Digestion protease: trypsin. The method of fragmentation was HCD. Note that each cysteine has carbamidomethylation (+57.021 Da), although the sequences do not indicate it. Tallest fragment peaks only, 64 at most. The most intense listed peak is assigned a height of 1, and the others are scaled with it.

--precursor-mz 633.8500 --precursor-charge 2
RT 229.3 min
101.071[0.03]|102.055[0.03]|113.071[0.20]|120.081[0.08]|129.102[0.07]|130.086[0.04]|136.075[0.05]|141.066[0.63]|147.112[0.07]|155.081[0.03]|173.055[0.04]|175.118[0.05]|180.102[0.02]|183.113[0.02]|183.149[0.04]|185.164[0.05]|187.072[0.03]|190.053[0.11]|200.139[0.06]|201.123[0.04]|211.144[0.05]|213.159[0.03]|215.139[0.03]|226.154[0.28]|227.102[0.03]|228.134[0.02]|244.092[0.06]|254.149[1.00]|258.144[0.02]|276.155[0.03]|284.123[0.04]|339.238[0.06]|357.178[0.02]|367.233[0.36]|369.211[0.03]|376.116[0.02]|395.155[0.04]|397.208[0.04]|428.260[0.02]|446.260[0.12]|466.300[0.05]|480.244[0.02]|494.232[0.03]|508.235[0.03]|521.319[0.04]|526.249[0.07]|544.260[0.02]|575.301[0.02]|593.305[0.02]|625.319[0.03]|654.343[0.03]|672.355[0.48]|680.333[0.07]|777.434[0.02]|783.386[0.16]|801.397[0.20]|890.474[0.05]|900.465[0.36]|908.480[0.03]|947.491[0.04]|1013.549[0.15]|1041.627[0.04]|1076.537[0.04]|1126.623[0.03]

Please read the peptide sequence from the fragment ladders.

A precursor at m/z 633.8500 with charge 2+ means a neutral mass of 1265.685 Da.

y ladder as read from the C-terminus, with water plus a proton (19.018) as the base:
y1 147.112: +128.094 = K
y2 276.155: +129.043 = E
y4 446.260: +170.105 = a gap that could be A + V, or G + L/I
y5 575.301: +129.041 = E
y6 672.355: +97.054 = P
y7 801.397: +129.042 = E
y8 900.465: +99.068 = V
y9 1013.549: +113.084 = L/I
y10 1126.623: +113.074 = L/I
From the last y ion up to MH+: 140.07 = P with the terminal +43.01

b series, read from the N-terminus, starting from a proton (1.007):
b1 141.066: +140.059 = P with the terminal +43.01
b2 254.149: +113.083 = L/I
b3 367.233: +113.084 = L/I
b4 466.300: +99.067 = V

That gives (+43.01)-PLLVEPE<gap 170.105>EK; these steps do not settle the rest. L = Leu or Ile.

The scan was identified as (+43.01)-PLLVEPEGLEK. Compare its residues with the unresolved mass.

170.105 Da is GL, whose residues add up to 170.106.
Peptide mass: 1265.687 Da (calculated).

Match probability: 99%
Matched peaks: 102.06 is imm(E); 113.07 is a1; 129.10 is y1-H2O; 130.09 is y1-NH3; 141.07 is b1; 147.11 is y1; 185.16 is int. LV-CO; 187.07 is int. EG; 213.16 is int. LV; 226.15 is a2; 227.10 is int. EP; 254.15 is b2; 258.14 is y2-H2O; 276.16 is y2; 284.12 is int. PEG; 339.24 is a3; 367.23 is b3; 397.21 is int. PEGL; 446.26 is y4; 466.30 is b4; 526.25 is int. PEGLE; 575.30 is y5; 654.34 is y6-H2O; 672.36 is y6; 783.39 is y7-H2O; 801.40 is y7; 900.47 is y8; 1013.55 is y9; 1126.62 is y10